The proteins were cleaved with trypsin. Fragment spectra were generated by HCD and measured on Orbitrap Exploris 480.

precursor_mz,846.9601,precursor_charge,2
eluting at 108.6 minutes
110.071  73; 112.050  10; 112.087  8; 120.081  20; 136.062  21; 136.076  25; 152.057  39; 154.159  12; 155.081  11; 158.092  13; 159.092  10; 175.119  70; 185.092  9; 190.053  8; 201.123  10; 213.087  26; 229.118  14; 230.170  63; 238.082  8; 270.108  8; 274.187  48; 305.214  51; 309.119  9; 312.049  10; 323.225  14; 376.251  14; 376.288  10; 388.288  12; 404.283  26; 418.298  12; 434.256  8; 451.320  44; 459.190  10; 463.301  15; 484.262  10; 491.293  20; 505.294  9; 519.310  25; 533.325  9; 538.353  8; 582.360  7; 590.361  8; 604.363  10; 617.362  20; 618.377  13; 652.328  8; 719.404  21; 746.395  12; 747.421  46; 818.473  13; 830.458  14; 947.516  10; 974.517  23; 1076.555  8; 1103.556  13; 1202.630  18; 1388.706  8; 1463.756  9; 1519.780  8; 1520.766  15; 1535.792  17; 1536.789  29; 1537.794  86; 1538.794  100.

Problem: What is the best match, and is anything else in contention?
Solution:
1. (+304.21)-WVEVEETIEVR | 0.99

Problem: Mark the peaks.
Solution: immonium R-NH3 = 112.087; y1-NH3 = 158.092; immonium W = 159.092; y1 = 175.119; y2 = 274.187; intact tag = 305.214; a1 = 463.301; b1 = 491.293; b2 = 590.361; y5 = 617.362; b3 = 719.404; b4 = 818.473; b5 = 947.516; y8 = 974.517; b6 = 1076.555; y9 = 1103.556; y10 = 1202.630

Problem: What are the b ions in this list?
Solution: b1, b2, b3, b4, b5 and b6.

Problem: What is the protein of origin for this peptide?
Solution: Isoform 3 of Obscurin (OBSCN, Q5VST9-3), residues 6325 to 6335.

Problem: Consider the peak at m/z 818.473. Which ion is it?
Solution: At m/z 818.473 the ion is b4, which denotes the first 4 residues (WVEV), charge 1+.

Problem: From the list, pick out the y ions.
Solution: y1, y2, y5, y8, y9 and y10.